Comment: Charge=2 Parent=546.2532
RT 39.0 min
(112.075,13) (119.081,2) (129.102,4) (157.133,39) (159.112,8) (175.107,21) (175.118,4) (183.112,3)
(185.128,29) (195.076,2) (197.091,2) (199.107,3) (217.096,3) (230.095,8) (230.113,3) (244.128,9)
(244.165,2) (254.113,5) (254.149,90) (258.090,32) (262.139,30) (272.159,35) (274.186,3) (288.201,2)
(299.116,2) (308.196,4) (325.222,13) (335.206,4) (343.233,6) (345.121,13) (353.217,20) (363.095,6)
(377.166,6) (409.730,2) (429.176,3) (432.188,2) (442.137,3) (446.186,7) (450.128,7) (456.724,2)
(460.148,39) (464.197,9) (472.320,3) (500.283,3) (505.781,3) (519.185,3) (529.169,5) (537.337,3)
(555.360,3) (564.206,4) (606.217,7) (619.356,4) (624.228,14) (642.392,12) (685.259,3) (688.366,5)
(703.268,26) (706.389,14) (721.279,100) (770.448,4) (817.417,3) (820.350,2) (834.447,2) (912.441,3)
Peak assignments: 175.107 = y1+ +K(+27.99), 262.139 = y2+ +S, 377.166 = y3+ +D, 464.197 = y4+ +S, 624.228 = y5+ +C(+57.02), 721.279 = y6+ +P, 820.350 = y7+ +V, 185.128 = b2+ +AL, 272.159 = b3+ +S, 244.128 = y2-H2O+, 446.186 = y4-H2O+, 606.217 = y5-H2O+, 703.268 = y6-H2O+, 254.149 = b3-H2O+, 353.217 = b4-H2O+, 157.133 = a2+, 244.165 = a3+, 230.095 = internal PC(+57.02)-CO, 258.090 = internal PC(+57.02), 345.121 = internal PC(+57.02)S, 363.095 = internal C(+57.02)SD, 450.128 = internal C(+57.02)SDS, 460.148 = internal PC(+57.02)SD
Likeliest peptide: ALSVPC(+57.02)SDSK(+27.99) (medium, 70%); alternatively ALSVPC(+57.02)SDS(+27.99)K (very low, 20%)

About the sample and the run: The peptides come from proteins digested with trypsin. The fragmentation method was HCD, and the measurements were made on Orbitrap Fusion Lumos.